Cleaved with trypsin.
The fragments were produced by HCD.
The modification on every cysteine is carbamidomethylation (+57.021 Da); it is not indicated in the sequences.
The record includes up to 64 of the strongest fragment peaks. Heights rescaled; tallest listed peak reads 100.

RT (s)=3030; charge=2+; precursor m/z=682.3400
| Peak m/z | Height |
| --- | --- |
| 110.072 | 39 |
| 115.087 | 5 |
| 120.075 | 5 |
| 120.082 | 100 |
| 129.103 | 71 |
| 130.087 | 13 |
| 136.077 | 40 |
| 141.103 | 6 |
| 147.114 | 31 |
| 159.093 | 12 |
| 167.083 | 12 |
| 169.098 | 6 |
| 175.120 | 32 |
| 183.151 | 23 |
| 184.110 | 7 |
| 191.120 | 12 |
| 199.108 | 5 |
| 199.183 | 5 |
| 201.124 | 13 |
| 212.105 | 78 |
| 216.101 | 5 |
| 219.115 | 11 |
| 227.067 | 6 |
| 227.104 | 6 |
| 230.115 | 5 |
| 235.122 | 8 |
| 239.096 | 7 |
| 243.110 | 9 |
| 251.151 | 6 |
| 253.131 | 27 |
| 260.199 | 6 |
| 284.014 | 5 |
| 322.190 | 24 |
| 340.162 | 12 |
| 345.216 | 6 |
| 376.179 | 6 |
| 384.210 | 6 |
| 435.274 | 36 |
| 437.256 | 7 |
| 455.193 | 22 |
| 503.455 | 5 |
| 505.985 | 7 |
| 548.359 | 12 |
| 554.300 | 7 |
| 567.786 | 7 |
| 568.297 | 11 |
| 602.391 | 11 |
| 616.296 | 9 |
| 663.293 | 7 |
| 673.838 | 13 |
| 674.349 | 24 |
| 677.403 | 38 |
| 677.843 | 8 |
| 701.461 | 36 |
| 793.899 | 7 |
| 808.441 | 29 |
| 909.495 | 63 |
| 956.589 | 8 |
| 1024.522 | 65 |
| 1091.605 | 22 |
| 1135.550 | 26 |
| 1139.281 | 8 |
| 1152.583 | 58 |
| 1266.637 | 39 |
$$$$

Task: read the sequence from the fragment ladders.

For precursor m/z 682.3400 and charge 2+: neutral mass 1362.665 Da.

We read the y series from the C-terminus, starting from water plus a proton (19.018):
y1 175.120: +156.102 = R
y2 322.190: +147.070 = F
y3 435.274: +113.084 = L/I
y4 548.359: +113.085 = L/I
y5 677.403: +129.044 = perhaps E
y6 808.441: +131.038 = M
y7 909.495: +101.054 = T
y8 1024.522: +115.027 = D
y9 1152.583: +128.061 = Q
y10 1266.637: +114.054 = N
MH+ - last y ion: 97.04 = P

b ions read from the N-terminal end; the starting point is a proton (1.007):
b2 212.105: +211.098 = possibly N + P (order not shown)
b3 340.162: +128.057 = Q
b4 455.193: +115.031 = D

So far the sequence reads PNQDTM[gap 129.044]LLFR, with masses in place of the unread parts. I and L are not distinguished.

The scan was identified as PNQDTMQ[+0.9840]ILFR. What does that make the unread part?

129.044 = Q[+0.9840] (calculated 129.043)
Total: 1362.660 Da calculated, 1362.665 Da from the precursor.

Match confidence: 0.99
Identified fragments:
F immonium 120.08
y1 175.12
a2 184.11
b2 212.11
internal NQ 243.11
y2 322.19
b3 340.16
y3 435.27
b4 455.19
y4 548.36
y9-18(2+) 567.79
y5 677.40
y6 808.44
y7 909.50
y8 1024.52
y9-17 1135.55
y9 1152.58
y10 1266.64